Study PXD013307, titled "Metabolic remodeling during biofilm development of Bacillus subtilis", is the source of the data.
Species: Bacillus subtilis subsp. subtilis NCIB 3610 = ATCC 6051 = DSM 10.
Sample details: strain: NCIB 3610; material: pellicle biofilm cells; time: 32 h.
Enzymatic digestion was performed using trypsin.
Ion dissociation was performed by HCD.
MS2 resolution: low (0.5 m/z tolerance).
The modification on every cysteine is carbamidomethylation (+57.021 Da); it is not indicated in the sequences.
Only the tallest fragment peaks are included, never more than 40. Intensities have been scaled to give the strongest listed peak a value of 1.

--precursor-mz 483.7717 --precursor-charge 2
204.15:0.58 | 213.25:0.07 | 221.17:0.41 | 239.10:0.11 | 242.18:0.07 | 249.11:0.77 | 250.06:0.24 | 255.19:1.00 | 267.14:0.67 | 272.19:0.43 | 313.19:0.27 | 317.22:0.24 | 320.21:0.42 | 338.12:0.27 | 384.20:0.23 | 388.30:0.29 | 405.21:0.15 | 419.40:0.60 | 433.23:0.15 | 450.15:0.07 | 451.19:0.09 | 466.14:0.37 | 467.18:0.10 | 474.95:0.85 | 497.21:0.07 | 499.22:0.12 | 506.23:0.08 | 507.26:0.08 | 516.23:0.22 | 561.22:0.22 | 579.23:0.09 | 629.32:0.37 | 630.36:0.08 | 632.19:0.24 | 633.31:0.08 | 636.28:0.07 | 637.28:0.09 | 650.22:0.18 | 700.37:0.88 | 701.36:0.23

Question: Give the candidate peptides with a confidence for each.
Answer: EHALQALGK (prob. 99%)

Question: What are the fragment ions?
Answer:
m/z 204.15: y2
m/z 239.10: a2
m/z 249.11: b2-H2O
m/z 267.14: b2
m/z 317.22: y3
m/z 320.21: b3-H2O
m/z 338.12: b3
m/z 388.30: y4
m/z 419.40: y8^2
m/z 433.23: b4-H2O
m/z 451.19: b4
m/z 474.95: prec-H2O^2
m/z 499.22: y5-NH3
m/z 516.23: y5
m/z 561.22: b5-H2O
m/z 579.23: b5
m/z 629.32: y6
m/z 630.36: y6 M+1
m/z 632.19: b6-H2O
m/z 650.22: b6
m/z 700.37: y7
m/z 701.36: y7 M+1

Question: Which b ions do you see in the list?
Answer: b2, b3, b4, b5 and b6.

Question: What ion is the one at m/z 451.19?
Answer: What appears at m/z 451.19 is b4, namely the first 4 residues (EHAL), charge 1+.